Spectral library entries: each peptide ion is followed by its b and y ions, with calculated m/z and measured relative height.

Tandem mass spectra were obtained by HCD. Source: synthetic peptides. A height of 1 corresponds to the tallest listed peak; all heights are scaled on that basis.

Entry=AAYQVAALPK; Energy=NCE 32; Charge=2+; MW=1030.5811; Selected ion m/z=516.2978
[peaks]
143.081 0.22 b2
147.113 0.09 y1
244.166 1.00 y2
250.166 0.01 y5++
306.145 0.12 b3
357.250 0.18 y3
363.729 0.04 y7++
428.287 0.12 y4
434.203 0.08 b4
445.261 0.18 y8++
499.324 0.53 y5
533.272 0.09 b5
598.392 0.94 y6
604.309 0.04 b6
675.346 0.03 b7
726.451 0.48 y7
788.430 0.01 b8
889.514 0.24 y8
960.551 0.03 y9

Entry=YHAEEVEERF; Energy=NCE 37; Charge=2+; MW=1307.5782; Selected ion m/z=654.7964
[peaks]
166.086 0.02 y1
301.130 1.00 b2
322.187 0.12 y2
372.167 0.18 b3
451.230 0.22 y3
501.209 0.02 b4
504.735 0.01 y8++
572.257 0.01 b9++
573.265 0.15 y9++
580.273 0.05 y4
630.252 0.02 b5
679.341 0.12 y5
729.320 0.01 b6
808.384 0.13 y6
858.363 0.01 b7
937.426 0.24 y7
1008.463 0.63 y8
1145.522 0.01 y9

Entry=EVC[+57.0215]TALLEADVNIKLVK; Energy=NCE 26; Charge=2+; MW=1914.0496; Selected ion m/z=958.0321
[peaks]
147.113 0.22 y1
246.181 0.10 y2
359.265 0.22 y3
389.149 0.12 b3
487.360 0.10 y4
561.234 0.39 b5
674.318 0.41 b6
713.437 0.07 y13++
787.402 0.27 b7
813.556 0.20 y7
835.445 0.08 b15++
843.977 0.55 y15++
916.444 0.12 b8
928.583 0.27 y8
987.482 0.08 b9
999.620 0.57 y9
1128.662 1.00 y10
1241.746 0.98 y11
1354.830 0.66 y12
1425.868 0.23 y13
1526.915 0.09 y14

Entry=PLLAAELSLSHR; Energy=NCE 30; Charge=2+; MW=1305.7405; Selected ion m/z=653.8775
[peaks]
175.119 0.17 y1
211.144 0.96 b2
312.178 0.04 y2
324.228 0.44 b3
395.265 0.28 b4
399.210 0.14 y3
456.749 0.06 y8++
466.302 0.13 b5
492.267 0.05 y9++
512.294 0.06 y4
548.809 0.35 y10++
595.345 0.15 b6
599.326 0.38 y5
605.351 0.10 y11++
712.410 0.39 y6
841.453 0.56 y7
912.490 0.76 y8
983.527 1.00 y9
1096.611 0.88 y10
1209.695 0.08 y11